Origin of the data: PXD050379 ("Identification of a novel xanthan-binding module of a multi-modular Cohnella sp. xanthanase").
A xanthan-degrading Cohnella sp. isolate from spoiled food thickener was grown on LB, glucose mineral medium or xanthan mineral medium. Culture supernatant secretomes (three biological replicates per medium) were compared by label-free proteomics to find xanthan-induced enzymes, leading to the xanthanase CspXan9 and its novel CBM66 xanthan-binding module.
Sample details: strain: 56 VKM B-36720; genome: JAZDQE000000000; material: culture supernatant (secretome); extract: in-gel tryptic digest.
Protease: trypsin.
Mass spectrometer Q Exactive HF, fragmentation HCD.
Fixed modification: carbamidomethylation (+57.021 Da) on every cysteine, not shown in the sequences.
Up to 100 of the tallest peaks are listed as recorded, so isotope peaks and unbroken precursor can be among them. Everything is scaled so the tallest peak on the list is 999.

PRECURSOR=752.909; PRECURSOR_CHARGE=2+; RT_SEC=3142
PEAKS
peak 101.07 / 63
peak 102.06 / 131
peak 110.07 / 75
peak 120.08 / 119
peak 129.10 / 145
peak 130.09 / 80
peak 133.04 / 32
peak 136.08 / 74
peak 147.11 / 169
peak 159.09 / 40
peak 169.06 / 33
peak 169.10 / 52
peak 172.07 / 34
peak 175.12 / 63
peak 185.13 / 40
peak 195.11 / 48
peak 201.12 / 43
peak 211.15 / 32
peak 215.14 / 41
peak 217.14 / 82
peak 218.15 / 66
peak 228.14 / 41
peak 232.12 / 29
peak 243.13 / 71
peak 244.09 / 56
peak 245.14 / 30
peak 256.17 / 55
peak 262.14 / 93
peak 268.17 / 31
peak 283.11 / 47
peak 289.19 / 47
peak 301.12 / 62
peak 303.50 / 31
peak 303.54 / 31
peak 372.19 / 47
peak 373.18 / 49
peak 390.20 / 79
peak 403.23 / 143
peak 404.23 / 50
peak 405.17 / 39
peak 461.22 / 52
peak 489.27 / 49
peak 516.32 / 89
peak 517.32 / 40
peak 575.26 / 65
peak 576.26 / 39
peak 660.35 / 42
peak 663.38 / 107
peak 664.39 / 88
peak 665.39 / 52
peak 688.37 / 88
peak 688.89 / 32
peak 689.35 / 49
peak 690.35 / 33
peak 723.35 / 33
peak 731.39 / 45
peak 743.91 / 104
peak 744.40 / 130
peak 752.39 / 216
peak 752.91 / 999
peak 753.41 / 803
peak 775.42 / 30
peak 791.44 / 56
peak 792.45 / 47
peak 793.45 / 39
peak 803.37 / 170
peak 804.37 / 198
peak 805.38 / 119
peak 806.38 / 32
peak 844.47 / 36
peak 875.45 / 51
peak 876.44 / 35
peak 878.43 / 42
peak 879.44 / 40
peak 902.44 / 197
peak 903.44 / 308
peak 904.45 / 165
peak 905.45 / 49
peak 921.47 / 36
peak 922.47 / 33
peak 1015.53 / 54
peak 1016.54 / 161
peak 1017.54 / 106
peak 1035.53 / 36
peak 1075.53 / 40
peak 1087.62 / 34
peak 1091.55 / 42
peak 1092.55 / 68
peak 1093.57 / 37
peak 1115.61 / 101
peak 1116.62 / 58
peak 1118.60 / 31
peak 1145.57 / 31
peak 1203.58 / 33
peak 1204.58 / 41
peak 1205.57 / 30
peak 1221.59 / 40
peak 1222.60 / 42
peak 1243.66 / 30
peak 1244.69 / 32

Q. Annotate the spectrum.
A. 147.11 y1, 262.14 y2, 390.20 y3, 489.27 y4, 844.47 y7, 688.37 y11++, 903.44 b7, 1016.54 b8, 1115.61 b9, 1243.66 b10, 129.10 y1-H2O, 130.09 y1-NH3, 372.19 y3-H2O, 373.18 y3-NH3, 102.06 a1, 1087.62 a9, 743.91 prec-H2O++, 744.40 prec-NH3++, 752.91 prec++, 101.07 imm(Q), 120.08 imm(F), 753.41 prec++ isotope, 904.45 b7 isotope, 905.45 b7 2nd isotope, 1017.54 b8 isotope, 1116.62 b9 isotope

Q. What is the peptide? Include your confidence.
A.
1. EREVFELLVQDK	0.95

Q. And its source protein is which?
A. LuxR family transcriptional regulator of spore coat protein (DFP98_115180, A0A3D9JNH4, Cohnella phaseoli), residues 16 to 27; number of other genes with the same peptide: 1.

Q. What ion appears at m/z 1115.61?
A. At m/z 1115.61: b9, corresponding to the first 9 residues (EREVFELLV), charge 1+.